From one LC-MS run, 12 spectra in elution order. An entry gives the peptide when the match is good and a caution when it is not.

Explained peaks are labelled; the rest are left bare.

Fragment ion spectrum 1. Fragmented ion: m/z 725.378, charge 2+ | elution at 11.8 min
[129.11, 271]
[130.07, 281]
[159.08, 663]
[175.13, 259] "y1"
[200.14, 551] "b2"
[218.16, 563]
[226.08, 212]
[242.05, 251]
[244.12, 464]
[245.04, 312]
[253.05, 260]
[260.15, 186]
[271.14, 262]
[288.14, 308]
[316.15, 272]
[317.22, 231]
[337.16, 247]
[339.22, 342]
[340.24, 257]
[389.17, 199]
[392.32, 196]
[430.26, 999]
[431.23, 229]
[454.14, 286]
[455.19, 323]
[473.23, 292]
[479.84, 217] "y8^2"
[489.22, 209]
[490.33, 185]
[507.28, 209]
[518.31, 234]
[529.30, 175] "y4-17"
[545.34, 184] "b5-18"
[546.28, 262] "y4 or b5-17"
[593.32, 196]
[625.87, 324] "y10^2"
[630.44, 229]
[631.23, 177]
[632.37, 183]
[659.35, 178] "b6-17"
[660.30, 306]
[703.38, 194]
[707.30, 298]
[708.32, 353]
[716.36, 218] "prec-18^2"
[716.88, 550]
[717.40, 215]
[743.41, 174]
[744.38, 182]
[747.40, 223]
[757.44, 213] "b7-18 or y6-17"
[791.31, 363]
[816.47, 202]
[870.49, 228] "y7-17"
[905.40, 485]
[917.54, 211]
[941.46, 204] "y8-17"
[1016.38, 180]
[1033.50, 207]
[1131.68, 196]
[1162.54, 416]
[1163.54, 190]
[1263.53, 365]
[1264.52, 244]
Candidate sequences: {"AQYEALVETNRR": "65%"}

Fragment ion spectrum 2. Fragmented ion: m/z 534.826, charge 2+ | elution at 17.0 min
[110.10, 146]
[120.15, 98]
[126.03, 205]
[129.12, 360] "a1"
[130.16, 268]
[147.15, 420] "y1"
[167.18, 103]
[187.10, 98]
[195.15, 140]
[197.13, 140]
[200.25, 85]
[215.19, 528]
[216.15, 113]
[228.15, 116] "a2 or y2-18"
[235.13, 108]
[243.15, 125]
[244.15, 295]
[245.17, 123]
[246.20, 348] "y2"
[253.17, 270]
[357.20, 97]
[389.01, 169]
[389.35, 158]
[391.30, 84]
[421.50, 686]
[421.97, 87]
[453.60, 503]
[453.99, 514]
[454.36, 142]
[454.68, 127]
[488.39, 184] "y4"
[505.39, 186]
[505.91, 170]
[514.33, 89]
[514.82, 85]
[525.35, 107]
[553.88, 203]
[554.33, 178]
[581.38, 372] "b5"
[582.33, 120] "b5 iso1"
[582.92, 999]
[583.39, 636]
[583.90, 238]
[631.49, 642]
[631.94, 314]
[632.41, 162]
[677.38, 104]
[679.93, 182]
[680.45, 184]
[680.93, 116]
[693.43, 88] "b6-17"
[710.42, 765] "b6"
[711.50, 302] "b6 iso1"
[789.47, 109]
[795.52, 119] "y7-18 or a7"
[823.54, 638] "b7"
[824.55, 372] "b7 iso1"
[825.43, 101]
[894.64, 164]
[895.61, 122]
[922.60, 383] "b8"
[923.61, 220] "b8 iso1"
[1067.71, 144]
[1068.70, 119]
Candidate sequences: {"RVPIDEIVK": "99%"}
Calculated monoisotopic mass: 1067.6339 Da
Share of listed intensity explained: 31%
Bond coverage: 4 of 8
Species: Nitrosopumilus maritimus

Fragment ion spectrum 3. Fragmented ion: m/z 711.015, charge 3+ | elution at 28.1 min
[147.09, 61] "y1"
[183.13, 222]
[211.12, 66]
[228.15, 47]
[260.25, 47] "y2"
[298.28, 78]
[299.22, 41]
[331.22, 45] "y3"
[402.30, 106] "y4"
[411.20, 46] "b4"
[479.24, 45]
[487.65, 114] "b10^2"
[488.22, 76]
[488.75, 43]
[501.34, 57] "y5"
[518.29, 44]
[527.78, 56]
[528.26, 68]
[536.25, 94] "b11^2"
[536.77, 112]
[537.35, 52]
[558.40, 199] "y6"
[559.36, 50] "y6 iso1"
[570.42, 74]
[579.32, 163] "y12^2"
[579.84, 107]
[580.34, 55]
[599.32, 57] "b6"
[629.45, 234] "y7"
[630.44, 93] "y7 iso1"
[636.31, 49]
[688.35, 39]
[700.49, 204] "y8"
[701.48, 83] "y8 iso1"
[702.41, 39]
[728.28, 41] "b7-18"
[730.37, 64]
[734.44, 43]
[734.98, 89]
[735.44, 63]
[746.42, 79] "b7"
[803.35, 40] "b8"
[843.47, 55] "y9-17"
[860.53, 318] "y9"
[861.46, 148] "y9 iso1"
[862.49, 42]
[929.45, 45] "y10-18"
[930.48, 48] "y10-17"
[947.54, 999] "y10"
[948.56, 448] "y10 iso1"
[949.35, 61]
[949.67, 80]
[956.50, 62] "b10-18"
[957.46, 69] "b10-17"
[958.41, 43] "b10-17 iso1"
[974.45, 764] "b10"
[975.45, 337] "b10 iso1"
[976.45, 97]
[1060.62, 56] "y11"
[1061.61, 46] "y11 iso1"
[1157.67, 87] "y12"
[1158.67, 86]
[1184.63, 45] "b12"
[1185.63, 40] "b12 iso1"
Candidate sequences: {"GEHSSTFGGNPISC(cam)AAGVAALK": "99%"}
Calculated monoisotopic mass: 2130.0164 Da
Share of listed intensity explained: 74%
Bond coverage: 16 of 21
Species: Nitrosopumilus maritimus

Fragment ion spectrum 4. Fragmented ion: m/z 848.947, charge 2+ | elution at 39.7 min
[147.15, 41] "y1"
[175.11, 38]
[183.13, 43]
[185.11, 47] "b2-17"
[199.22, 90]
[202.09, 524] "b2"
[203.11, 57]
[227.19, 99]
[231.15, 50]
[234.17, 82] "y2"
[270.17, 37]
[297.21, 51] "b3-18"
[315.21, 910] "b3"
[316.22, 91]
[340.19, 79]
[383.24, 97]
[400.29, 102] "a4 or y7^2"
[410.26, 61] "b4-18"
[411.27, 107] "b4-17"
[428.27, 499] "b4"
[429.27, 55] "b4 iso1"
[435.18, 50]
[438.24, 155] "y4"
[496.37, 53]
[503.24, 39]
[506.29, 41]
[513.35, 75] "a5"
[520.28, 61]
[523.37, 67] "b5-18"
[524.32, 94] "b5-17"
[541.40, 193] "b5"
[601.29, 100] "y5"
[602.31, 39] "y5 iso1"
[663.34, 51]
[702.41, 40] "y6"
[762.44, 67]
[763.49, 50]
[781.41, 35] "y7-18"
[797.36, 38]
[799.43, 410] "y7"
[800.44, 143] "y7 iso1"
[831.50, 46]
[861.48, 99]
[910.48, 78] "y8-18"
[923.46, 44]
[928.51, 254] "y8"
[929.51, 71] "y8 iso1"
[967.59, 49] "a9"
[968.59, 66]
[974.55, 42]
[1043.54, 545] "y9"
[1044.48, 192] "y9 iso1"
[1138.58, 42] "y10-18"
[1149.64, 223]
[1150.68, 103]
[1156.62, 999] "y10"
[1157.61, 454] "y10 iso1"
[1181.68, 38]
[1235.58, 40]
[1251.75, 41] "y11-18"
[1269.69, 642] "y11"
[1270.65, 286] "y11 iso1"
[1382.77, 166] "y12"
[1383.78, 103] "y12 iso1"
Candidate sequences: {"SNLLILDEPTYGFSK": "99%"}
Calculated monoisotopic mass: 1695.8720 Da
Share of listed intensity explained: 81%
Bond coverage: 12 of 14
Species: Nitrosopumilus maritimus

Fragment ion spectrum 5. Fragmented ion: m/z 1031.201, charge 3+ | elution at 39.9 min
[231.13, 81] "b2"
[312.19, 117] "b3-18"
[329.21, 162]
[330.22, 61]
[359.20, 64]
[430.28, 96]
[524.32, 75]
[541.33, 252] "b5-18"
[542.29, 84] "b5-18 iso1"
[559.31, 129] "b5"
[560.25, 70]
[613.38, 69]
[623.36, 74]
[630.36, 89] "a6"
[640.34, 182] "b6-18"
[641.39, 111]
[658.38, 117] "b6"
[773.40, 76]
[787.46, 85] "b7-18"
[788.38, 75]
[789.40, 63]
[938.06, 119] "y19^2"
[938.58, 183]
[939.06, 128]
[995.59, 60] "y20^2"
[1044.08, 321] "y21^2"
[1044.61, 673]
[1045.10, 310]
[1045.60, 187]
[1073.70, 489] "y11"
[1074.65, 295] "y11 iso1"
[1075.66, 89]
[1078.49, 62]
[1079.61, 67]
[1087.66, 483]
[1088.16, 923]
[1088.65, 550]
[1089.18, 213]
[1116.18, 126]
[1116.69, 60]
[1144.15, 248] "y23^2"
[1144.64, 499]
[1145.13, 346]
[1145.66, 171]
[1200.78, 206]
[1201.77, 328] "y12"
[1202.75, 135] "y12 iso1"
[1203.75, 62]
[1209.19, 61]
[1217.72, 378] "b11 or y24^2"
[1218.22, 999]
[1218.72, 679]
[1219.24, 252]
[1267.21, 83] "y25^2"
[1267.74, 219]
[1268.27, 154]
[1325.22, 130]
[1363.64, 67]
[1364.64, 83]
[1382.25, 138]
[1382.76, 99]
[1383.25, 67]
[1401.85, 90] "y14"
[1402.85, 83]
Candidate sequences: {"ETVNDVFISPDGSTLDSIKPGSVIGTSSLR": "90%"}
Calculated monoisotopic mass: 3090.5721 Da
Share of listed intensity explained: 28%
Bond coverage: 10 of 29
Species: Nitrosopumilus maritimus

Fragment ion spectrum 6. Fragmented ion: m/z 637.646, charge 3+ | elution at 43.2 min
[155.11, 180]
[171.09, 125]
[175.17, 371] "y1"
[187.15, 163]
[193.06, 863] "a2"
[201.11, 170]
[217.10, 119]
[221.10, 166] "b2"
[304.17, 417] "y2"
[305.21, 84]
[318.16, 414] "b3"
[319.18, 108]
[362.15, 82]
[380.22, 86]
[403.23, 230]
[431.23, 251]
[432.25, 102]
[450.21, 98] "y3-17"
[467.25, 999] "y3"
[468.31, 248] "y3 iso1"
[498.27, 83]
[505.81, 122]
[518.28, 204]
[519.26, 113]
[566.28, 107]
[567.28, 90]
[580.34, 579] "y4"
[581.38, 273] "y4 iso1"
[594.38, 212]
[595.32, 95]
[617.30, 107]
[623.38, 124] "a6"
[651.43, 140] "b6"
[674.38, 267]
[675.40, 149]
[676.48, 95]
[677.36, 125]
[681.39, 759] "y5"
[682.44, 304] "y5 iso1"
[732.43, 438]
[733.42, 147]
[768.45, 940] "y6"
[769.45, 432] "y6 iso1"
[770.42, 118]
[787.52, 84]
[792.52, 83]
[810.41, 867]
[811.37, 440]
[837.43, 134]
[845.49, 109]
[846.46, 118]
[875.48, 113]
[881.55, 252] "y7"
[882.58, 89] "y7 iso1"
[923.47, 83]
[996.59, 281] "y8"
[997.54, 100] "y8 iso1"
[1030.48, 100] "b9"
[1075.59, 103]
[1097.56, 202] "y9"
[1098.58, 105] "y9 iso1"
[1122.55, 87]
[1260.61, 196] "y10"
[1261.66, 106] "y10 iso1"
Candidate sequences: {"GYPGYLYTDLSTIYER": "99%"}
Calculated monoisotopic mass: 1909.9098 Da
Share of listed intensity explained: 57%
Bond coverage: 12 of 15
Species: Nitrosopumilus maritimus

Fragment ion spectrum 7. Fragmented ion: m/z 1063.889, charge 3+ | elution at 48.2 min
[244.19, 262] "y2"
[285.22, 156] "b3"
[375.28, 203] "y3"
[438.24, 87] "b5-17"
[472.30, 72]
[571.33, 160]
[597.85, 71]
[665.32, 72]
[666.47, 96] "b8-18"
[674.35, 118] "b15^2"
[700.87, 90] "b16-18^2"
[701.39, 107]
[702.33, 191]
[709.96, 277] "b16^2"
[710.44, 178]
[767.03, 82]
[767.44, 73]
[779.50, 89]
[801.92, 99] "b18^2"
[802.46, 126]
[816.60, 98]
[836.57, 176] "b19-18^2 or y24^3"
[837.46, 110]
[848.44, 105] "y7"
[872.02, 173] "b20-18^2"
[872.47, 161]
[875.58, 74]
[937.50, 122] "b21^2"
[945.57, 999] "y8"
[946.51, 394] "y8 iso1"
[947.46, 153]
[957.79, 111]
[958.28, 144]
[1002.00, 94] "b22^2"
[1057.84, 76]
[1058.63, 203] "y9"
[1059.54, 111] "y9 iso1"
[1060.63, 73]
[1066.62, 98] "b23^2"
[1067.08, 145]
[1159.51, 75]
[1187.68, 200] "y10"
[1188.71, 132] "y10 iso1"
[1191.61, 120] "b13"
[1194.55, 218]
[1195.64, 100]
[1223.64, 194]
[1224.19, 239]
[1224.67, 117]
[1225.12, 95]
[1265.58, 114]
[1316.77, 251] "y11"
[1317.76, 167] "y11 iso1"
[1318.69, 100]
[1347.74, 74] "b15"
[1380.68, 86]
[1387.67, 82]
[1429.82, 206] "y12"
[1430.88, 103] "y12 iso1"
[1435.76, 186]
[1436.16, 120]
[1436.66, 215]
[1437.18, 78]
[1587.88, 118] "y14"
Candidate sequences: {"QGVVAASAGNHAQGVALASALEEIPC(cam)TIVMPK": "90%"}
Calculated monoisotopic mass: 3188.6322 Da
Share of listed intensity explained: 54%
Bond coverage: 13 of 31
Species: Nitrosopumilus maritimus

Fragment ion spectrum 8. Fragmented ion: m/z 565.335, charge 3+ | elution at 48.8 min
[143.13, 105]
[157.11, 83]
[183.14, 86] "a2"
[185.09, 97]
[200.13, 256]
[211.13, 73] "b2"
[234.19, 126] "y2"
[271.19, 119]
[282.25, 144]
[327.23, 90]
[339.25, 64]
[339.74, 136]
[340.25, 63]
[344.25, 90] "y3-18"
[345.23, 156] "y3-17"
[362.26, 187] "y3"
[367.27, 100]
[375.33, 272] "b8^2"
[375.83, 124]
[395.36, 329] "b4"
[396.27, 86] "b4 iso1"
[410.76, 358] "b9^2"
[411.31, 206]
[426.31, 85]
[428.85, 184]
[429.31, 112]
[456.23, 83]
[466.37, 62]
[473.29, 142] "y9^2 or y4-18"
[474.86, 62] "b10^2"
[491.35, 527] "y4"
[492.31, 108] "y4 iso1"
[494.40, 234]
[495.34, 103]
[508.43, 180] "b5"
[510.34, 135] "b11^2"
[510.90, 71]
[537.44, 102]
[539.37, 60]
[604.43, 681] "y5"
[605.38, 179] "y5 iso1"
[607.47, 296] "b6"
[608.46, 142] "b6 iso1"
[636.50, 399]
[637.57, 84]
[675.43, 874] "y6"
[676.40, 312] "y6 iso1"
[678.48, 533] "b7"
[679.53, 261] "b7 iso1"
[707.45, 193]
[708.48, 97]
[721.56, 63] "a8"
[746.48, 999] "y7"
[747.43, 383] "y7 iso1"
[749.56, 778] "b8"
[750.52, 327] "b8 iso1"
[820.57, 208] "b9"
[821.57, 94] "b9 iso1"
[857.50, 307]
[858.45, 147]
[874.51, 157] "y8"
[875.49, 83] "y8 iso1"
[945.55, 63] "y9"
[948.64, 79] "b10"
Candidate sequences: {"IPIAIVAAAQAAIEQSK": "98%"}
Calculated monoisotopic mass: 1692.9774 Da
Share of listed intensity explained: 71%
Bond coverage: 13 of 16
Species: Nitrosopumilus maritimus

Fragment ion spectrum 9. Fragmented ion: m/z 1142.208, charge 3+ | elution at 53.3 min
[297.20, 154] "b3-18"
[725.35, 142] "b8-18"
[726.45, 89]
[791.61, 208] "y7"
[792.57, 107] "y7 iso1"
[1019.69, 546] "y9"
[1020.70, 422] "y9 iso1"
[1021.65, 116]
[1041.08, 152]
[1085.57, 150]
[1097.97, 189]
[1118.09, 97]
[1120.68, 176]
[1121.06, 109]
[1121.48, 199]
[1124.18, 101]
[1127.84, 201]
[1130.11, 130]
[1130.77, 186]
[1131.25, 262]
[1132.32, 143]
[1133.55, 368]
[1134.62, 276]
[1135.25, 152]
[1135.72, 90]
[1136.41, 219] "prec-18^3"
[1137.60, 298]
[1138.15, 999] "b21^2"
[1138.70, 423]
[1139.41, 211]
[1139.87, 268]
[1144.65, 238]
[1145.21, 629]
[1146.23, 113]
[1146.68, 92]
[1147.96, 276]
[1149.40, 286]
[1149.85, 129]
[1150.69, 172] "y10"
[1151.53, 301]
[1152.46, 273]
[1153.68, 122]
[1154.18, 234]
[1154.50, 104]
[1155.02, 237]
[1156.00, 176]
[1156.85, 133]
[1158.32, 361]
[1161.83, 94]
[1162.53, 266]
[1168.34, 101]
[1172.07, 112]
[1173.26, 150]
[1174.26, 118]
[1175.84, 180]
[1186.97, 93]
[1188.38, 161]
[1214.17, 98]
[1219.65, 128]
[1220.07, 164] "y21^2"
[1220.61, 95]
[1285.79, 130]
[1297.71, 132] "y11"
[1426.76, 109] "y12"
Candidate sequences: {"EQGAGDQGLMFGYATNETQEFMPMPILLAHK": "60%"}

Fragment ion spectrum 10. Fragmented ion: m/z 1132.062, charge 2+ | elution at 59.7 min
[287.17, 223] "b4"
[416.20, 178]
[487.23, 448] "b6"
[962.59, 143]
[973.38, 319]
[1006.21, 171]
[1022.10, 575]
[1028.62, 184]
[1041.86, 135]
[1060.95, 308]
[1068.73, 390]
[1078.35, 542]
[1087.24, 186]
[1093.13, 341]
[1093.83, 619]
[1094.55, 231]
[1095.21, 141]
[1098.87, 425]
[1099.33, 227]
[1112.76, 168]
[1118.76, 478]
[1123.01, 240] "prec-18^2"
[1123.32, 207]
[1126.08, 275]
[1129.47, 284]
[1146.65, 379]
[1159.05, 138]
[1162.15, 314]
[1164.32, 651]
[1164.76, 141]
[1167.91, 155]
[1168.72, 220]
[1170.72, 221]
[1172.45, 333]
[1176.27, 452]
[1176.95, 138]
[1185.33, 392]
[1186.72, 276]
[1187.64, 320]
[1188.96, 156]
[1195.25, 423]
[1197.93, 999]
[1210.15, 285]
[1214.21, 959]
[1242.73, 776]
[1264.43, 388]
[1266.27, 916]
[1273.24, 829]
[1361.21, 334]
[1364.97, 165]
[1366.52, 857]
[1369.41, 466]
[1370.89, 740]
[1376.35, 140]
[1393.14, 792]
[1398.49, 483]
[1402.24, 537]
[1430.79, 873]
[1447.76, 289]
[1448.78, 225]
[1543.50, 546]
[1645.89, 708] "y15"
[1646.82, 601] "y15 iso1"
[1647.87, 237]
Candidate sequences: {"SGAAISMPGMMDTILNLGLNEK": "60%"}

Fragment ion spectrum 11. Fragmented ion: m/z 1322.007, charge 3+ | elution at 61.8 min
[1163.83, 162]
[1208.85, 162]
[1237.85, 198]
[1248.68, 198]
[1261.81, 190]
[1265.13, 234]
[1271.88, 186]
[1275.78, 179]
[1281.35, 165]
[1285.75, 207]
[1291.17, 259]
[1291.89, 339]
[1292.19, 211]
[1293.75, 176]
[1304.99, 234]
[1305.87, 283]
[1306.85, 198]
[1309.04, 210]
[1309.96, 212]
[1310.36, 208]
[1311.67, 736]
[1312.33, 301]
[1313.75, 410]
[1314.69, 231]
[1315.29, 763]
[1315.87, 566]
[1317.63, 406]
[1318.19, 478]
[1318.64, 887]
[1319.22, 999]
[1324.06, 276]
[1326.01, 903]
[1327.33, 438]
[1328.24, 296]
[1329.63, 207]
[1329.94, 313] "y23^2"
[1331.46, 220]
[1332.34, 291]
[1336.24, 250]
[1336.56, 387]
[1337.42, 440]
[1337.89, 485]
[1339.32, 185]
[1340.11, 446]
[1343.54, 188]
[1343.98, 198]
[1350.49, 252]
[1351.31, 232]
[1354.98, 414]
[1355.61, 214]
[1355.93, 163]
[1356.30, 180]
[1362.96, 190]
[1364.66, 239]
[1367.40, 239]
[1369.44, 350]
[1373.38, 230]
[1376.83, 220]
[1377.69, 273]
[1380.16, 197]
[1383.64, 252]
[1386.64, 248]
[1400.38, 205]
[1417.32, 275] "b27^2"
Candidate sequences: {"LDGSSIIGFTSIDDSDLLLKPDPNTFAIIPWMTENK": "60%"}

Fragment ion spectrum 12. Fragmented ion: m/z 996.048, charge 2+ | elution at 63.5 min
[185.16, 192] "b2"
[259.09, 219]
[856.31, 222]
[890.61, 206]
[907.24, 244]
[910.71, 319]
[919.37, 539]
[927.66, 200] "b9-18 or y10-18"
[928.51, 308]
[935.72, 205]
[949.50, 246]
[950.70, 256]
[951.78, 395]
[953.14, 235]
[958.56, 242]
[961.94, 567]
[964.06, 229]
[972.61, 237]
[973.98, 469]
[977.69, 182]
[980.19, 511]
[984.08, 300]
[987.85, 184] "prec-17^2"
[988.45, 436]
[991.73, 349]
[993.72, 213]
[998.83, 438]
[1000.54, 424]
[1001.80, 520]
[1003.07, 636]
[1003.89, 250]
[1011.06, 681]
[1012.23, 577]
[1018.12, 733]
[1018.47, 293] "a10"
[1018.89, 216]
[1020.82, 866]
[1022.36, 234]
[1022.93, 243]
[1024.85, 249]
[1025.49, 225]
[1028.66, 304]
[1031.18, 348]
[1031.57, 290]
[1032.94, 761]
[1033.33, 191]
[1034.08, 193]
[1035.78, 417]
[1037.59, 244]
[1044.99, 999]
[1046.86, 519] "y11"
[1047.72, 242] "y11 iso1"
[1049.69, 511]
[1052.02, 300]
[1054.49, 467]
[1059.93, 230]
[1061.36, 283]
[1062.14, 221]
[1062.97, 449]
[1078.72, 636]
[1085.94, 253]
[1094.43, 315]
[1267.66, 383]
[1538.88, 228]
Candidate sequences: {"AIVQVFEGTTGLSIAATNAK": "60%"}

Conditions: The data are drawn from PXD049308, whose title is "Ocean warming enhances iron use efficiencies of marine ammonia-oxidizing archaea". The sample derives from Nitrosopumilus maritimus SCM1. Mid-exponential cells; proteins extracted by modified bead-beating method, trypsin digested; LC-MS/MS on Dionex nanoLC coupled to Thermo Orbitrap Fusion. Sample details: strain: SCM1; material: whole cells; medium: trace metal clean medium with 1 mM ammonia. The protease used was trypsin. The data come from Orbitrap Fusion. MS2 resolution: low (0.5 m/z tolerance).